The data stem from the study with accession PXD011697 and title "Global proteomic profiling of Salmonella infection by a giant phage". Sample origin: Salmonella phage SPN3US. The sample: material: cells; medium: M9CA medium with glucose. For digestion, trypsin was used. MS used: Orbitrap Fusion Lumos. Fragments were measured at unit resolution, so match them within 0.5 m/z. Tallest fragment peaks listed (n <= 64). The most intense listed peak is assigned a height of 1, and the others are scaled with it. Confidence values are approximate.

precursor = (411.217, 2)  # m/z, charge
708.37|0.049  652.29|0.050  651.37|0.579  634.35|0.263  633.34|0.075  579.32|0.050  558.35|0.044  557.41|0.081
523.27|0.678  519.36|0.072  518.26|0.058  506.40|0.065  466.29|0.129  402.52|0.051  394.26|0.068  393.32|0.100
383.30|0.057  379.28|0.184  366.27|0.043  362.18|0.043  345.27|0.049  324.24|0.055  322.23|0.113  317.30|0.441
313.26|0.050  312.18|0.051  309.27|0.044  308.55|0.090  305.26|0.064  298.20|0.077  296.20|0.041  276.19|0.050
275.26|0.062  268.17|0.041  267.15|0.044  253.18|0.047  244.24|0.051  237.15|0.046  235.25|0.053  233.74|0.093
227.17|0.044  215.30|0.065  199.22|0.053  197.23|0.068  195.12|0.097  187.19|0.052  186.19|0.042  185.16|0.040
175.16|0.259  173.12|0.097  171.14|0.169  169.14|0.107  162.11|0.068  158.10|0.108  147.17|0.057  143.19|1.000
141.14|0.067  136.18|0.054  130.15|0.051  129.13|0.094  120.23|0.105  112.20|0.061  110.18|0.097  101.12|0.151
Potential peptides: {"GIQGSGFR": 0.99}
Elemental formula: C35H56N12O11 | Calculated monoisotopic mass: 820.4192 Da | Matched intensity: 60% | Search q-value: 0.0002 | From protein: Virion structural protein (SPN3US_0144, G5DEN7) | Position in protein: 57-64 | Organism: Salmonella phage | Measured neutral mass: 820.419 Da | Order taken from the database: G1-I2
Matched peaks: a(2) = 143.19, y(5) = 523.27, y(6) = 651.37, y(6)-H2O^2 = 317.30, y(6)-NH3 = 634.35, y(1) = 175.16, y(3) = 379.28, b(2) = 171.14, y(4) = 466.29, y(2) = 322.23, y(1)-NH3 = 158.10, immonium F = 120.23, y(4)^2 = 233.74, y(6)-H2O = 633.34, y(2)-NH3 = 305.26, y(6)+i = 652.29, y(3)-NH3 = 362.18